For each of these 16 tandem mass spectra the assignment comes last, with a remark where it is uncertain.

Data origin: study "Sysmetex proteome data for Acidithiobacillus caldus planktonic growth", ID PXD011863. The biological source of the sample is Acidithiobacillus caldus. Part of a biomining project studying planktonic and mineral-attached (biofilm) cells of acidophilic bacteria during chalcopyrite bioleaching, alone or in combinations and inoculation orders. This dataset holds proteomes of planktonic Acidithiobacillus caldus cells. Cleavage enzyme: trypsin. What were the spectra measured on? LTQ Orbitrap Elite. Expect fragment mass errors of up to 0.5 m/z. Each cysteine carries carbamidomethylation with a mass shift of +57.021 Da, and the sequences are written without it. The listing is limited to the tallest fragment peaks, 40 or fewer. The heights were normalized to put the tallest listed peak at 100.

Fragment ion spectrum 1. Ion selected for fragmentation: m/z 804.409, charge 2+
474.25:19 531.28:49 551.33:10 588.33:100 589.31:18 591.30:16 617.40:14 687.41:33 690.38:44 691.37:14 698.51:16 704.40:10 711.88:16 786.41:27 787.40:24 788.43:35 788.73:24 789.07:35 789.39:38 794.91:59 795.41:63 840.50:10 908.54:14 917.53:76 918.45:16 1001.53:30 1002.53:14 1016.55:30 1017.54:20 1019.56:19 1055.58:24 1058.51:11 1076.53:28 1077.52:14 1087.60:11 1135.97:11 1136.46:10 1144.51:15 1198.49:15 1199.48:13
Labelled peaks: 474.25 -> y4, 531.28 -> y5, 588.33 -> y6, 687.41 -> y7, 788.43 -> y8, 917.53 -> y9, 1016.55 -> y10, 1087.60 -> y11, 1144.51 -> y12, 711.88 -> y14²⁺, 591.30 -> b6, 690.38 -> b7, 1019.56 -> b10, 1076.53 -> b11, 1001.53 -> b10-H2O, 1058.51 -> b11-H2O, 794.91 -> p-H2O²⁺, 589.31 -> y6 isotope, 691.37 -> b7 isotope, 918.45 -> y9 isotope, 1002.53 -> b10-H2O isotope, 1017.54 -> y10 isotope, 1077.52 -> b11 isotope
Proposed sequence: ALDYGAVETVGGGLER via the M+1 peak [very high]
Mods: none; Explained intensity: 66%; From protein: Nucleotide-binding protein BAE27_10585 (BAE27_10585, A0A1E7YLL1); Protein's organism: Acidithiobacillus caldus; Observed mass: 1606.803 Da (M+1 peak)

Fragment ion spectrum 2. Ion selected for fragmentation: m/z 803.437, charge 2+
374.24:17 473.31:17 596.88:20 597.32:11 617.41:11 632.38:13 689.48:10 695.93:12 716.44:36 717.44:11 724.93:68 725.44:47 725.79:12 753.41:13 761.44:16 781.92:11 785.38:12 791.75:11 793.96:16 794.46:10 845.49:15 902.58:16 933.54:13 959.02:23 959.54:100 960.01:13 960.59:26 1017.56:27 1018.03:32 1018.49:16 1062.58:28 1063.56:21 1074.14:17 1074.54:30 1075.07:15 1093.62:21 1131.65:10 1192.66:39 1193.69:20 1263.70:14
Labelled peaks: 761.44 -> y6, 933.54 -> y8, 1062.58 -> y9, 695.93 -> y12²⁺, 793.96 -> p-H2O²⁺, 1063.56 -> y9 isotope
Proposed sequence: TLQTVETAWEVSLK via the M+1 peak [low]
Observed mass: 1604.859 Da (M+1 peak)

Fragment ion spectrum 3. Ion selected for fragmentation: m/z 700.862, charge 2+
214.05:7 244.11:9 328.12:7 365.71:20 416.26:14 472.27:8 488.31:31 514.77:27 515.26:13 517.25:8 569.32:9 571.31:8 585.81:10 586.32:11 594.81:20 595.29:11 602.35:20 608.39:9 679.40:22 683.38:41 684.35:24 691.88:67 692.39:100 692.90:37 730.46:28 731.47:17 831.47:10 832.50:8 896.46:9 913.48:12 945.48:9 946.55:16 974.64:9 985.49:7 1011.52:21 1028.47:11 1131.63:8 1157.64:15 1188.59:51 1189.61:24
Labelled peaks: 244.11 -> y2, 488.31 -> y4, 602.35 -> y5, 832.50 -> y7, 946.55 -> y8, 1131.63 -> y10, 1188.59 -> y11, 594.81 -> y11²⁺, 569.32 -> b6, 913.48 -> b9, 1157.64 -> b11, 585.81 -> y11-H2O²⁺, 896.46 -> b9-NH3, 691.88 -> p-H2O²⁺, 1189.61 -> y11 isotope
Proposed sequence: IVGGQNTQ[Deamidated]NPFPK [low] or IVGGQN[Deamidated]TQNPFPK [very low] or IVGGQ[Deamidated]NTQNPFPK [very low] or IVGGQNTQN[Deamidated]PFPK [very low]
The fragments leave the site open.
From protein: Probable periplasmic serine endoprotease DegP-like (BAE27_11610, A0A1E7YVL6); Protein's organism: Acidithiobacillus caldus; Observed mass: 1399.709 Da

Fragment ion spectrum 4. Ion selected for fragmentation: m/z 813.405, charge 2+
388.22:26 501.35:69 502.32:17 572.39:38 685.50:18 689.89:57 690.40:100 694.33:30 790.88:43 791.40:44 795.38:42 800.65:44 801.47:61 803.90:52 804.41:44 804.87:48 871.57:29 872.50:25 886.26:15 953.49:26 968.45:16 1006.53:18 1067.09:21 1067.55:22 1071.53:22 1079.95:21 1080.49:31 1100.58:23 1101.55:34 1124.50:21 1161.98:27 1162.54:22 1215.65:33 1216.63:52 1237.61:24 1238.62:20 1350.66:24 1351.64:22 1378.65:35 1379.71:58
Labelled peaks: 388.22 -> y3, 501.35 -> y4, 572.39 -> y5, 685.50 -> y6, 800.65 -> y7, 871.57 -> y8, 1101.55 -> y10, 1216.63 -> y11, 1379.71 -> y12, 690.40 -> y12²⁺, 1238.62 -> b11, 804.41 -> p-H2O²⁺, 502.32 -> y4 isotope
Proposed sequence: VFYDN[Deamidated]DADLALIQK [moderate]
Observed mass: 1624.795 Da

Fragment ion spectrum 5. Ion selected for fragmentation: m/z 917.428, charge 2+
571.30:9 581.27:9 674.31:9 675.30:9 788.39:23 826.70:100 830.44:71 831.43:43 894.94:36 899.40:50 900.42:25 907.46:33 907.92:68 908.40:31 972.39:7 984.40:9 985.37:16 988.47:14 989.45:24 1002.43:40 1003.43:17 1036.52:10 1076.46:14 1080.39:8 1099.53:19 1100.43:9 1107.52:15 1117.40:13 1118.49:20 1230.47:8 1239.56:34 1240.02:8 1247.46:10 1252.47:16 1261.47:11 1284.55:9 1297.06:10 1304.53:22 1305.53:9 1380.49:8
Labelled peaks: 1080.39 -> y9, 1252.47 -> y11, 1380.49 -> y12, 581.27 -> b5, 1284.55 -> b11, 907.92 -> p-H2O²⁺
Proposed sequence: SHEVQGDWFVVDATDK via the M+1 peak [low]
Observed mass: 1832.841 Da (M+1 peak)

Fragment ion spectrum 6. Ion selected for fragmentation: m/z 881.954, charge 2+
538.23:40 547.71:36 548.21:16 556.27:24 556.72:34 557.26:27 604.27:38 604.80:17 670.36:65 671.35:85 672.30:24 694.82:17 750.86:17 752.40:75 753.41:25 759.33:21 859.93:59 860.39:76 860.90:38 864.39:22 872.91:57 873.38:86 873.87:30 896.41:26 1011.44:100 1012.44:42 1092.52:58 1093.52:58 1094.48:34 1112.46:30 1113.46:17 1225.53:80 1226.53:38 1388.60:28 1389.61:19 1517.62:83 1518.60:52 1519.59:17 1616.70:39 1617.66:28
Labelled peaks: 538.23 -> y4, 752.40 -> y6, 1093.52 -> y9, 604.27 -> y10²⁺, 556.27 -> b5, 670.36 -> b6, 896.41 -> b8, 1011.44 -> b9, 1112.46 -> b10, 556.72 -> b10²⁺, 1225.53 -> b11, 1388.60 -> b12, 694.82 -> b12²⁺, 1517.62 -> b13, 759.33 -> b13²⁺, 1616.70 -> b14, 873.38 -> p-H2O²⁺, 753.41 -> y6 isotope, 1012.44 -> b9 isotope, 1094.48 -> y9 isotope, 1113.46 -> b10 isotope, 1226.53 -> b11 isotope, 1518.60 -> b13 isotope, 1617.66 -> b14 isotope
Proposed sequence: RQAVTNPEN[Deamidated]TIYEVK [high]
Mods: deamidation on N9; Explained intensity: 64%; From protein: Chaperone protein DnaK (dnaK, A0A1E7YMD0); Protein's organism: Acidithiobacillus caldus; Observed mass: 1761.893 Da

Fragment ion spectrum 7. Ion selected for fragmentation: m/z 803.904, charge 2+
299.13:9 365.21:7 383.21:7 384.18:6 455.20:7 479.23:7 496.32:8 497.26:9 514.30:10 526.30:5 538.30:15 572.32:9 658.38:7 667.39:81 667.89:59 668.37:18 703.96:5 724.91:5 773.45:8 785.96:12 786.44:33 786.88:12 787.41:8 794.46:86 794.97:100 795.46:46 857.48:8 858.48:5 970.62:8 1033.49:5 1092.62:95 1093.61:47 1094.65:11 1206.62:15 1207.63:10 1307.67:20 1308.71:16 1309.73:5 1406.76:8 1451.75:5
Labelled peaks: 538.30 -> y4, 1092.62 -> y9, 1206.62 -> y10, 1307.67 -> y11, 1406.76 -> y12, 703.96 -> y12²⁺, 299.13 -> b3, 514.30 -> b5, 383.21 -> b4-NH3, 496.32 -> b5-H2O, 497.26 -> b5-NH3, 794.46 -> p-H2O²⁺, 1093.61 -> y9 isotope, 1207.63 -> y10 isotope, 1308.71 -> y11 isotope
Proposed sequence: QAVTNPENTIYEVK via the M+1 peak [very low] or QAVTNPEN[Deamidated]TIYEVK [very low] or Q[Deamidated]AVTNPENTIYEVK [very low]
Observed mass: 1605.793 Da (M+1 peak)

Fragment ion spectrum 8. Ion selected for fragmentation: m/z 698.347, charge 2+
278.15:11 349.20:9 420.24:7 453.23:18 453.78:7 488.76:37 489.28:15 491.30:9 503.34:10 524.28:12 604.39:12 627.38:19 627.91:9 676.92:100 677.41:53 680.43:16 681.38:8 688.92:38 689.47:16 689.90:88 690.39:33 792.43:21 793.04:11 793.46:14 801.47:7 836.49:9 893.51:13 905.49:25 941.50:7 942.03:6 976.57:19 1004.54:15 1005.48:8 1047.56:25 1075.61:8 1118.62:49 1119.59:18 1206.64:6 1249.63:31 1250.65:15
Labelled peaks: 278.15 -> y2, 349.20 -> y3, 420.24 -> y4, 491.30 -> y5, 604.39 -> y6, 893.51 -> y8, 627.38 -> y11²⁺, 503.34 -> b4, 792.43 -> b6, 905.49 -> b7, 453.23 -> b7²⁺, 976.57 -> b8, 488.76 -> b8²⁺, 1047.56 -> b9, 524.28 -> b9²⁺, 1118.62 -> b10, 1249.63 -> b11, 688.92 -> p-H2O²⁺, 1119.59 -> b10 isotope, 1250.65 -> b11 isotope
Proposed sequence: [Carbamyl]-VFGRCELAAAMK [high]
Mods: carbamylation on the N-terminus; Explained intensity: 48%; From protein: Lysozyme C (LYZ, P00698); Protein's organism: Gallus gallus; Observed mass: 1394.679 Da

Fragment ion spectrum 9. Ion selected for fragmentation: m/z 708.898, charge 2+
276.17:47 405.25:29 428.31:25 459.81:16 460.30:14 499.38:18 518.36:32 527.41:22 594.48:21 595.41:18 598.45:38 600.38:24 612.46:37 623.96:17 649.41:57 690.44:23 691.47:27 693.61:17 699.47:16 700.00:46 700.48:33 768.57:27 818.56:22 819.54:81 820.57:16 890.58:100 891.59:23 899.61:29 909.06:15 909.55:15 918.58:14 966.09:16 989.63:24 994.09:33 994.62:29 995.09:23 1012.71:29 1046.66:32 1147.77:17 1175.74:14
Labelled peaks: 518.36 -> y5, 918.58 -> y9, 459.81 -> y9²⁺, 1046.66 -> y10, 1147.77 -> y11, 499.38 -> b4, 899.61 -> b8, 600.38 -> b11²⁺, 768.57 -> b7-H2O, 700.00 -> p-H2O²⁺
Proposed sequence: [Carbamyl]-LLTQGMVLKDGAK [very low]
Observed mass: 1415.781 Da

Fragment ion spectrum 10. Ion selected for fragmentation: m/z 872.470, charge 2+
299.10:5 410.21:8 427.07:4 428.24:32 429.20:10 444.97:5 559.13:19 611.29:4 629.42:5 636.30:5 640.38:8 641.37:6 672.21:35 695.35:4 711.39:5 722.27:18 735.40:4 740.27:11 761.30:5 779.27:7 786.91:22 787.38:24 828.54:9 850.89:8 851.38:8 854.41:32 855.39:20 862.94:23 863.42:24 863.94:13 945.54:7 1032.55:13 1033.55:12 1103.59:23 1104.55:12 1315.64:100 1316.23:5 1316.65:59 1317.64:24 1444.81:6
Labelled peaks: 787.38 -> y7, 945.54 -> y9, 1032.55 -> y10, 1103.59 -> y11, 1315.64 -> y13, 1444.81 -> y14, 786.91 -> y15²⁺, 299.10 -> b3, 428.24 -> b4, 640.38 -> b6, 711.39 -> b7, 410.21 -> b4-H2O, 851.38 -> b9-H2O, 862.94 -> p-H2O²⁺, 429.20 -> b4 isotope, 1104.55 -> y11 isotope
Proposed sequence: VAKEPDASASGLTQLQK via the M+1 peak [high]
Mods: none; Explained intensity: 47%; From protein: Chemotaxis protein (BAE27_04895, A0A1E7YVW1); Protein's organism: Acidithiobacillus caldus; Observed mass: 1742.925 Da (M+1 peak)

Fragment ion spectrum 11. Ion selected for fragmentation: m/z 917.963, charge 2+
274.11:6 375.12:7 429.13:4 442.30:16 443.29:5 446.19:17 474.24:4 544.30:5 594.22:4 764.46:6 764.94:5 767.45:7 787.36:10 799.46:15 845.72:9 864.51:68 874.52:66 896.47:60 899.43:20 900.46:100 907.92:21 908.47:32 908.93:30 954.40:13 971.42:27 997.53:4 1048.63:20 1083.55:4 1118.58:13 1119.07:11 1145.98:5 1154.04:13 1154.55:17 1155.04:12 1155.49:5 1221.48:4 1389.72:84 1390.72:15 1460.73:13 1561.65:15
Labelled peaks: 274.11 -> y2, 767.45 -> y7, 864.51 -> y8, 1048.63 -> y10, 1389.72 -> y13, 1460.73 -> y14, 799.46 -> y15²⁺, 375.12 -> b3, 446.19 -> b4, 787.36 -> b7, 900.46 -> b8, 971.42 -> b9, 1561.65 -> b15, 429.13 -> b4-NH3, 954.40 -> b9-NH3, 908.47 -> p-H2O²⁺, 1390.72 -> y13 isotope
Proposed sequence: [Carbamyl]-GHHAPEDLAPPPAIDVR [moderate]
Observed mass: 1833.911 Da

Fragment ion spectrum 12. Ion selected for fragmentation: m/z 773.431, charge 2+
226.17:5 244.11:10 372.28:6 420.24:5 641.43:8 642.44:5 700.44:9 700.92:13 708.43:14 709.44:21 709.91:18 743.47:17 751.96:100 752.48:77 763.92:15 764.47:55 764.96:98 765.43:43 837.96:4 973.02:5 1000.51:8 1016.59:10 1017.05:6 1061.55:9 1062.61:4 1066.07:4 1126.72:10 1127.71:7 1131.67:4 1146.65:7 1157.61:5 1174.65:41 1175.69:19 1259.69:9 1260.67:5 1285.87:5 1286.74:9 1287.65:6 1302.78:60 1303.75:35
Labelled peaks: 244.11 -> y2, 372.28 -> y3, 1126.72 -> y10, 420.24 -> b3, 743.47 -> b6, 1061.55 -> b9, 1174.65 -> b10, 1302.78 -> b11, 700.44 -> b12²⁺, 226.17 -> y2-H2O, 1157.61 -> b10-NH3, 1146.65 -> a10, 764.47 -> p-H2O²⁺, 1062.61 -> b9 isotope, 1127.71 -> y10 isotope, 1175.69 -> b10 isotope, 1303.75 -> b11 isotope
Proposed sequence: [Carbamyl]-YGRPLLGCTIKPK [moderate]
Observed mass: 1544.847 Da

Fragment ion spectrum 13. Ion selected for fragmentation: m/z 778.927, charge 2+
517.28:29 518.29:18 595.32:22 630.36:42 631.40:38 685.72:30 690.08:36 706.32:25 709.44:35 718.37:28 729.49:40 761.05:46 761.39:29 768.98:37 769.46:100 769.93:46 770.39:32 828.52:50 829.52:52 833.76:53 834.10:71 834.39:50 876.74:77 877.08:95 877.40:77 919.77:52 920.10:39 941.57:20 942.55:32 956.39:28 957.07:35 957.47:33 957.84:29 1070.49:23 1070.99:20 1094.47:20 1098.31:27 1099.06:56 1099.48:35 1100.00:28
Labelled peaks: 517.28 -> y4, 630.36 -> y5, 729.49 -> y6, 828.52 -> y7, 941.57 -> y8, 768.98 -> p-H2O²⁺
Proposed sequence: ELADGQIVVLENVR via the M+2 peak [low] or ELADGQ[Deamidated]IVVLENVR via the M+1 peak [very low]
A deamidated peptide is hard to tell from a heavier isotope of the unmodified one.
Observed mass: 1555.839 Da (M+2 peak)

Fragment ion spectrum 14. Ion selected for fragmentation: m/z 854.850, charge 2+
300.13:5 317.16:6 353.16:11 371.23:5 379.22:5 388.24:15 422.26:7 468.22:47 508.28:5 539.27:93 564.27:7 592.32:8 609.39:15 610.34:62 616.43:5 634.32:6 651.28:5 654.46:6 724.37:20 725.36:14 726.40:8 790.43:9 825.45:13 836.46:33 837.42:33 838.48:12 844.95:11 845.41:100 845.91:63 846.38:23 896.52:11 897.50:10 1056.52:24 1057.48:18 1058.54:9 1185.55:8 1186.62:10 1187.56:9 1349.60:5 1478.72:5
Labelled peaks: 379.22 -> y3, 508.28 -> y4, 724.37 -> y6, 825.45 -> y7, 896.52 -> y8, 1056.52 -> y9, 1185.55 -> y10, 651.28 -> b5, 634.32 -> b5-NH3, 844.95 -> p-H2O²⁺, 1057.48 -> y9 isotope
Proposed sequence: QTEYECATSEETMK via the M+2 peak [very high]
Mods: only the fixed ones; Explained intensity: 17%; Observed mass: 1707.685 Da (M+2 peak)

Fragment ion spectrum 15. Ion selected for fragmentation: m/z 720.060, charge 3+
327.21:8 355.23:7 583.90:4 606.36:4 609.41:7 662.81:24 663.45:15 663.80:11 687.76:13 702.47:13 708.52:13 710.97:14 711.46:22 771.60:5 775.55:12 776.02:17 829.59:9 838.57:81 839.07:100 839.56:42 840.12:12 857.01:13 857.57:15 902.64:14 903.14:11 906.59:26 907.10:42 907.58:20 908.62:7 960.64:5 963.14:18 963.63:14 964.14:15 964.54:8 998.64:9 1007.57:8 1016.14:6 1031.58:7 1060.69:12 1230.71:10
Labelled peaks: 609.41 -> y5, 708.52 -> y6, 838.57 -> y14²⁺, 902.64 -> y15²⁺, 687.76 -> y18³⁺, 355.23 -> b4, 775.55 -> b14²⁺, 857.01 -> b15²⁺, 906.59 -> b16²⁺, 963.14 -> b17²⁺, 583.90 -> y10-H2O²⁺, 829.59 -> y14-H2O²⁺, 327.21 -> a4
Proposed sequence: PGSIKPHTRFEAEVYVLSK [high]
Mods: none; Explained intensity: 32%; From protein: Elongation factor Tu (tuf, A0A1E7YQP0); Protein's organism: Acidithiobacillus caldus; Observed mass: 2157.158 Da

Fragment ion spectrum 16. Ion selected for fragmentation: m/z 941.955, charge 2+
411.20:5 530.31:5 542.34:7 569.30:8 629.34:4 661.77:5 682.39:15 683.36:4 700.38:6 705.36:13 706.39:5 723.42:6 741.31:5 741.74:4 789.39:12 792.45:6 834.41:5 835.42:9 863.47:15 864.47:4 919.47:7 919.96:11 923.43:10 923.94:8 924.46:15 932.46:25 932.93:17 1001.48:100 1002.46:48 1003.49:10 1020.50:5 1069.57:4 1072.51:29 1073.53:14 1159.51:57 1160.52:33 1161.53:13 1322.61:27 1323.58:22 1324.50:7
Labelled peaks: 530.31 -> y4, 629.34 -> y5, 789.39 -> y6, 1001.48 -> y8, 1072.51 -> y9, 1159.51 -> y10, 1322.61 -> y11, 661.77 -> y11²⁺, 834.41 -> y14²⁺, 723.42 -> b6, 542.34 -> b5-H2O, 705.36 -> b6-H2O, 792.45 -> b7-H2O, 863.47 -> b8-H2O, 932.46 -> p-H2O²⁺, 1002.46 -> y8 isotope, 1073.53 -> y9 isotope, 1160.52 -> y10 isotope, 1323.58 -> y11 isotope
Proposed sequence: TLMTLYSAPDCVFAHR via the M+1 peak [very high]
Mods: only the fixed ones; Explained intensity: 71%; From protein: Stringent starvation protein A (BAE27_07705, A0A1E7YVZ5); Protein's organism: Acidithiobacillus caldus; Observed mass: 1881.895 Da (M+1 peak)